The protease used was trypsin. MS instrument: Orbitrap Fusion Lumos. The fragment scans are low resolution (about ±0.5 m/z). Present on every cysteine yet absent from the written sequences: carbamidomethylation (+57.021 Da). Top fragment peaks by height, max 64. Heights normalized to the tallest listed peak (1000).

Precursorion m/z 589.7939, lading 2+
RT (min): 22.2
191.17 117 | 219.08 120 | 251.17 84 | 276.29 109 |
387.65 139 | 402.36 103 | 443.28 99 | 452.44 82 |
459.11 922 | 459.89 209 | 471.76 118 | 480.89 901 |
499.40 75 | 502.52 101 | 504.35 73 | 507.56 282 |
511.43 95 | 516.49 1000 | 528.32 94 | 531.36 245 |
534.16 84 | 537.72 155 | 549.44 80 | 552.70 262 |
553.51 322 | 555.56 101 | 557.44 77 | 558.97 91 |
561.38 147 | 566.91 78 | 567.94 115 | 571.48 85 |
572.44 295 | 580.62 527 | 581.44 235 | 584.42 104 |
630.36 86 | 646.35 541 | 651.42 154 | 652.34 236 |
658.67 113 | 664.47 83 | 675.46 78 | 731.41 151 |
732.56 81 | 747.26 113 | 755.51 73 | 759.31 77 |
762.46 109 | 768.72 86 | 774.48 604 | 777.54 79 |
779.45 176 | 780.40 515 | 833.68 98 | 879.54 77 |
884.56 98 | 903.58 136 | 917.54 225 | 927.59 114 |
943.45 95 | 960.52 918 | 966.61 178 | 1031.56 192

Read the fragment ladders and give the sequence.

The precursor ion (m/z 589.7939, charge 2+) has a neutral mass of 1177.573 Da.

y-ion series, C-terminus onward, starting at 19.018 (water plus a proton):
y? 402.36: +383.34 = a stretch that the mass alone does not identify
y? 531.36: +129.00 = E
y? 646.35: +114.99 = D
y? 774.48: +128.13 = K/Q
y? 903.58: +129.10 = E
y? 960.52: +56.94 = G
y? 1031.56: +71.04 = A
What remains between the final y ion and the whole peptide (MH+)? 147.02 = F

b-ion ladder, read starting at the N-terminus, from a single proton (1.007):
b2 219.08: +218.07 = possibly A + F, or A + M(+15.99), or M + S (order not shown)
b3 276.29: +57.21 = G
b? 777.54: +501.25 = a stretch that the mass alone does not identify
Between the last b ion and the whole peptide (MH+ - H2O): 383.03 = a stretch that the mass alone does not identify

From these steps alone: FAGE(K/Q)DE[383.34 Da].

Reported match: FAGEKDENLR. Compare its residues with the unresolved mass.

The gap of 383.34 is NLR, calculated 383.228.
Its calculated mass is 1177.573 Da, and the precursor gives 1177.573.

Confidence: almost certain, 99%
Matched peaks: a(2) at 191.17, b(2) at 219.08, b(3) at 276.29, y(3) at 402.36, y(7)++ at 452.44, y(8)++ at 480.89, y(9)++ at 516.49, y(4) at 531.36, precursor-H2O++ at 580.62, b(6)-H2O at 630.36, y(5) at 646.35, b(7)-H2O at 759.31, y(6) at 774.48, b(7) at 777.54, y(7) at 903.58, y(8)-NH3 at 943.45, y(8) at 960.52, y(9) at 1031.56